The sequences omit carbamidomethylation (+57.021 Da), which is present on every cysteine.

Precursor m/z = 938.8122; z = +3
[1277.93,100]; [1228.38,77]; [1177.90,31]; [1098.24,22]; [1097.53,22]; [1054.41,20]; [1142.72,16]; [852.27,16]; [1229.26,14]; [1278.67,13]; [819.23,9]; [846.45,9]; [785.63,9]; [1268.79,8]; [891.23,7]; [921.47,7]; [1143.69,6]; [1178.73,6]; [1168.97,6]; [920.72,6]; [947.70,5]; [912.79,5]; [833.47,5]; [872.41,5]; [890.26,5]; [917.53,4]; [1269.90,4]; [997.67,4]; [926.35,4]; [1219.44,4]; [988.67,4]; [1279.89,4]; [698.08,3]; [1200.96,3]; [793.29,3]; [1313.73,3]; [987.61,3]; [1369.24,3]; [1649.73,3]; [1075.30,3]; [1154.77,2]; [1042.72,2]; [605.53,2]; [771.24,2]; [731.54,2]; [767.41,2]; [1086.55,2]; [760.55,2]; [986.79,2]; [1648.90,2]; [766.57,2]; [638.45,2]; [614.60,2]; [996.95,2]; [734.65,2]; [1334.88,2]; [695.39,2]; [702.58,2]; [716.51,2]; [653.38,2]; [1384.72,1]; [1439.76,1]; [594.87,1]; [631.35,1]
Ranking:
* FIVTCSNVIDESGHLPNNIVSSYIK(+8) (0.99)
Calculated monoisotopic mass: 2813.4149 Da | Mass error: -0.1 ppm | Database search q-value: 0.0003 | Order not fixed by the main ion series: F1-I2, N7-V8, S12-L15, P16-V20, S21-K25
Ion assignments: {"605.53": "y5", "1142.72": "y10", "833.47": "y15++", "891.23": "y16++", "947.70": "y17++", "1054.41": "y19++", "1097.53": "y20++", "1177.90": "y21++", "785.63": "y21+++", "1228.38": "y22++", "819.23": "y22+++", "1277.93": "y23++", "852.27": "y23+++", "921.47": "b8", "1278.67": "b11", "1648.90": "y15-NH3", "1143.69": "y10 M+1"}

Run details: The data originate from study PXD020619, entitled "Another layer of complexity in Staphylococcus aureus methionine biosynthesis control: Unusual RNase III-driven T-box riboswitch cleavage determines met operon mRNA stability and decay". In terms of species, the sample is from Staphylococcus aureus subsp. aureus str. Newman. Conditions of this sample: strain: Newman; material: cells; medium: chemically defined medium without methionine; treatment: methionine addition after methionine deprivation; dose: 10 mM methionine. Digestion: trypsin. Fragment masses are of low resolution, good to about 0.5 m/z.